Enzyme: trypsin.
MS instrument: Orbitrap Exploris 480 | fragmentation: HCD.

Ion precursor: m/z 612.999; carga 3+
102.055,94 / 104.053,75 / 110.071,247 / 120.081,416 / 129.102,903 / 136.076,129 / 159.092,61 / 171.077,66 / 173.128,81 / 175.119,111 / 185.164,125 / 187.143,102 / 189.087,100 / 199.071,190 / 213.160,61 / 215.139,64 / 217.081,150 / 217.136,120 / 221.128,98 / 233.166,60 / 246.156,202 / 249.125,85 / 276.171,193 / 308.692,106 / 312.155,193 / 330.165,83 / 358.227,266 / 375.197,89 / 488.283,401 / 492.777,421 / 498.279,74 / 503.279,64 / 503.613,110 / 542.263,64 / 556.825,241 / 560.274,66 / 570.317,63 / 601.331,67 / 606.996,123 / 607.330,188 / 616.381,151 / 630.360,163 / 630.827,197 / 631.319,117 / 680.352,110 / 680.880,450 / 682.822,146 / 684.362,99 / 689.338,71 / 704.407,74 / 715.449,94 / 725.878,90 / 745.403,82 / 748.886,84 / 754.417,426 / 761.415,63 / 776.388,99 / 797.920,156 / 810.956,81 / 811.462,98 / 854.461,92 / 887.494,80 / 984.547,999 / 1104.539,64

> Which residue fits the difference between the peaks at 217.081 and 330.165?
The distance between the peaks is 113.084, which fits the residue mass of leucine or isoleucine (L/I), 113.084.

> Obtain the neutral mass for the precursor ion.
1835.975 Da, the result of (m/z minus 1.00728) times 3.

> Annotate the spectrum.
a1 at 102.055, imm(F) at 120.081, y1 at 175.119, a2 at 189.087, b2-H2O at 199.071, b2 at 217.081, internal FT-CO at 221.128, y2 at 246.156, internal FT at 249.125, internal FK at 276.171, y5^2+ at 308.692, b3-H2O at 312.155, b3 at 330.165, y6^2+ at 358.227, y3 at 375.197, y4 at 488.283, y9^2+ at 492.777, y13^3+ at 503.279, y13^3+ M+1 at 503.613, y10^2+ at 556.825, b5-H2O at 560.274, precursor-H2O^3+ at 606.996, precursor-NH3^3+ at 607.330, y5 at 616.381, y11^2+ at 630.360, y12^2+ at 680.880, y6 at 715.449, y13-H2O^2+ at 745.403, y13^2+ at 754.417, y14^2+ at 810.956, y14^2+ M+1 at 811.462, y8 at 887.494, y9 at 984.547, b10-H2O at 1104.539

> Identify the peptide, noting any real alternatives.
1. ESLFTFKPGDVKLEAR - 99%